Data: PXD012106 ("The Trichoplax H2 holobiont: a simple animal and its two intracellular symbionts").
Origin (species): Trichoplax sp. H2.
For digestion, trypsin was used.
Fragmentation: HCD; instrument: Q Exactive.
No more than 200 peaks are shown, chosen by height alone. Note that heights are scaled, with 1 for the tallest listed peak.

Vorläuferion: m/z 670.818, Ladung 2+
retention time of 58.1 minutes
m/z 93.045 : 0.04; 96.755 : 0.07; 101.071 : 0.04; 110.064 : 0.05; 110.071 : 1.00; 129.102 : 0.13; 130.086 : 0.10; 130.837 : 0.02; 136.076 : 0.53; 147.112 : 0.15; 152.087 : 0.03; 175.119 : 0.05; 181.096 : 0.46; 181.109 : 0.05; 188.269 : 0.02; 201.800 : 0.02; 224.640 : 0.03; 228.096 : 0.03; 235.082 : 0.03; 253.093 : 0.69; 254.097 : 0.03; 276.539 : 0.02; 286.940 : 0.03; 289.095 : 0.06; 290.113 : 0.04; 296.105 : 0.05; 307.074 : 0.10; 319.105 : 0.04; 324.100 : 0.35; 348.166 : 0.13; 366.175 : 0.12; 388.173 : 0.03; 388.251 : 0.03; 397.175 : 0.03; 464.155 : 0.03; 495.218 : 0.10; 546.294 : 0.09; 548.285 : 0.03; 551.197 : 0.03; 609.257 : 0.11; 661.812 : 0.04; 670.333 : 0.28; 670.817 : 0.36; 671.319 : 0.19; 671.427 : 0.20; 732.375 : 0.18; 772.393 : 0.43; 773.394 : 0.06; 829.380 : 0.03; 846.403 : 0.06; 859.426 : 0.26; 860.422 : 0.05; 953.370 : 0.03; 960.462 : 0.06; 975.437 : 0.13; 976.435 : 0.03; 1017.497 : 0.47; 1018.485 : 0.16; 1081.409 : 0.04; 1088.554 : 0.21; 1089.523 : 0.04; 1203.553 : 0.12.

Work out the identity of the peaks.
* 101.071 = imm Q
* 110.071 = imm H
* 129.102 = y1-H2O
* 130.086 = y1-NH3
* 147.112 = y1
* 235.082 = b2-H2O
* 253.093 = b2
* 254.097 = b2 iso1
* 289.095 = internal C(+57.02)Q
* 348.166 = b3-H2O
* 366.175 = b3
* 388.173 = b7-H2O++
* 388.251 = y3
* 397.175 = b7++
* 495.218 = b4
* 548.285 = y4
* 609.257 = b5
* 661.812 = precursor-H2O++
* 670.817 = precursor++
* 671.319 = precursor++ iso1
* 732.375 = y6
* 829.380 = y7-NH3
* 846.403 = y7
* 953.370 = b8
* 975.437 = y8
* 976.435 = y8 iso1
* 1081.409 = b9
* 1088.554 = y9
* 1203.553 = y10

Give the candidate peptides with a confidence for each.
HDIENPSC(+57.02)QIK 0.99
Another precursor seems to contribute: YC(+57.02)GTSPESGNIR/2 at m/z 670.80, with y1 175.119, b2 324.100, y5 546.294, y7 772.393, y8 859.426, y9 960.462, y10 1017.497